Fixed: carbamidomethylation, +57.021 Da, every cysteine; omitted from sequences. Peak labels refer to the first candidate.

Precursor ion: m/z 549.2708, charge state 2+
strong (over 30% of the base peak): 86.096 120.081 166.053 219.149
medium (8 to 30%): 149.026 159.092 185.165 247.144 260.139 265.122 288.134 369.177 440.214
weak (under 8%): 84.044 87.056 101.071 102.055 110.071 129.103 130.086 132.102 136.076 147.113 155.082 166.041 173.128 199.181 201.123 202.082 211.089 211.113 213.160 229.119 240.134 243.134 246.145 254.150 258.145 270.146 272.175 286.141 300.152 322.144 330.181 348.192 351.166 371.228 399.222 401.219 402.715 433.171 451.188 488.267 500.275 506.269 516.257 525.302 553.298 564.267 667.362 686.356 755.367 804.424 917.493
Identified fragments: 84.044 = imm. E-H2O, 86.096 = imm. L/I, 102.055 = imm. E, 120.081 = imm. F, 159.092 = imm. W, 166.053 = y1, 201.123 = y2-CH4SO, 219.149 = a2, 243.134 = int IE, 247.144 = b2, 258.145 = y3-CH4SO, 260.139 = int TW-CO, 265.122 = y2, 286.141 = int EGV, 288.134 = int TW, 322.144 = y3, 330.181 = b3-H2O, 348.192 = b3, 399.222 = int IEGV, 401.219 = int TWI, 433.171 = y4-H2O, 451.188 = y4, 500.275 = y5-CH4SO, 516.257 = b4-H2O, 564.267 = y5, 686.356 = y6-CH4SO
Hits:
- FVTWIEGVM[+15.9949]	99%
Modified residues: oxidation on M9
Precursor mass error: +0.7 ppm
Share of listed intensity explained: 71%
Bond coverage: 7 of 8
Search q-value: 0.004
Source protein: Plasminogen (PLG, P00747)
Protein positions: 799-807

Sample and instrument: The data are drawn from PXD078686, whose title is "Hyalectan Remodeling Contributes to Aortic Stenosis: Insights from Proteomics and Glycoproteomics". The biological source of the sample is Homo sapiens. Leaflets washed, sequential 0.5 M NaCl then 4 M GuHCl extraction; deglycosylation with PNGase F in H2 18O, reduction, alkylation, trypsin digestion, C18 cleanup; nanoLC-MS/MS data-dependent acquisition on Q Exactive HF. Experimental condition: material: aortic valve leaflet; extract: 4 M guanidine hydrochloride extract (core matrisome), deglycosylated. The protease used was trypsin. These are HCD spectra acquired on Q Exactive HF.